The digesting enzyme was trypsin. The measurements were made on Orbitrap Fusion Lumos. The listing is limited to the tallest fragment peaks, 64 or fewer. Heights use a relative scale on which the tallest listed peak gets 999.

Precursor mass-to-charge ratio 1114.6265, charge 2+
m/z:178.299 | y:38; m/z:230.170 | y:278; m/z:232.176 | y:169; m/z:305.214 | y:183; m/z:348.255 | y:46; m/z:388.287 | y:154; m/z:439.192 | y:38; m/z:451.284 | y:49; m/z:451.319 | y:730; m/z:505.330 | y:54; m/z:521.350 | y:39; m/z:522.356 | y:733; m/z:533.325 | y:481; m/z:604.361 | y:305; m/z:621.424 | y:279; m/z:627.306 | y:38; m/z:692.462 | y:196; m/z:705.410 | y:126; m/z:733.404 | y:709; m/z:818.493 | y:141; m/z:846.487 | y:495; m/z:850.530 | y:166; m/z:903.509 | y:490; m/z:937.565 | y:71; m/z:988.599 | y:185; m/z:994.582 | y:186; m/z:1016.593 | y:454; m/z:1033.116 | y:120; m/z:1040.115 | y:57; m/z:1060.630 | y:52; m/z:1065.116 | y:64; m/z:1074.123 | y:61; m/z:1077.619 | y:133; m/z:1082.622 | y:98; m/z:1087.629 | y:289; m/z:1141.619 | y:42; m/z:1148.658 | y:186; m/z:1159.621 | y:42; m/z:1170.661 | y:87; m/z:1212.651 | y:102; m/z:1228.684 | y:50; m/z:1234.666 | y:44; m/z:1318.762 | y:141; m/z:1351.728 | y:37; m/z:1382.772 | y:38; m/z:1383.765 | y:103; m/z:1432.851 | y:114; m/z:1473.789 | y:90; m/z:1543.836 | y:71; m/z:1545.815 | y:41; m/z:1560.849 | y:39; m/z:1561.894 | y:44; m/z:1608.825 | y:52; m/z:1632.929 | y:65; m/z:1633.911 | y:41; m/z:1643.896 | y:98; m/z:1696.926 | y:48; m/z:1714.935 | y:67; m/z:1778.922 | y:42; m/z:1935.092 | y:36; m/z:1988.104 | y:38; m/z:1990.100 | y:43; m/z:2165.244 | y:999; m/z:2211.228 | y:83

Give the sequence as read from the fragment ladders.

The neutral mass of the precursor (m/z 1114.6265, 2+) is 2227.238 Da.

y ions: C-terminus first, starting mass water plus a proton (19.018):
y1 451.319: +432.301 = K(+304.21)
y2 522.356: +71.037 = A
y3 621.424: +99.068 = V
y4 692.462: +71.038 = A
y6 850.530: +158.068 = a gap that could be A + S, or G + T
y7 937.565: +87.035 = S
y8 994.582: +57.017 = G
y9 1141.619: +147.037 = M(+15.99)
y10 1212.651: +71.032 = A
y12 1382.772: +170.121 = a gap that could be A + V, or G + L/I
Going from the last y ion to the whole peptide (MH+): 845.47 = an unassigned stretch

b ladder, starting at 1.007 for a proton, read from the N-terminus:
b 533.325: +532.318 = a gap that could be D + L/I, or E + V, or M + P, after taking off the terminal +304.21
b 604.361: +71.036 = A
b 733.404: +129.043 = E
b 846.487: +113.083 = L/I
b 903.509: +57.022 = G
b 1016.593: +113.084 = L/I
b 1087.629: +71.036 = A
b 1234.666: +147.037 = M(+15.99)

Combined: [532.318]AELGLAM[+15.9949]GS[158.068]AVAK[+304.2071]. These steps give only the mass of each gap. L = Leu or Ile.

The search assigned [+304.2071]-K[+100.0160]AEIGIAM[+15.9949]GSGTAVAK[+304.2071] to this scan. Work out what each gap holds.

Gap 532.318 -> [+304.2071]-K[+100.0160] (532.318)
Gap 158.068 -> GT (158.069)
Total: 2227.238 Da calculated, 2227.238 Da from the precursor.

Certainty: 90%
Assignments: y1 (451.319) | y2 (522.356) | y3 (621.424) | y4 (692.462) | y6 (850.530) | y7 (937.565) | y8 (994.582) | y9 (1141.619) | y10 (1212.651) | y12 (1382.772) | b1 (533.325) | b2 (604.361) | b3 (733.404) | b4 (846.487) | b5 (903.509) | b6 (1016.593) | b7 (1087.629) | b8 (1234.666) | y9-CH4SO (1077.619) | y10-CH4SO (1148.658) | y12-CH4SO (1318.762) | b8-CH4SO (1170.661) | b13-CH4SO (1543.836) | a1 (505.330) | a3 (705.410) | a4 (818.493) | a6 (988.599) | precursor-CH4SO++ (1082.622) | whole tag (305.214)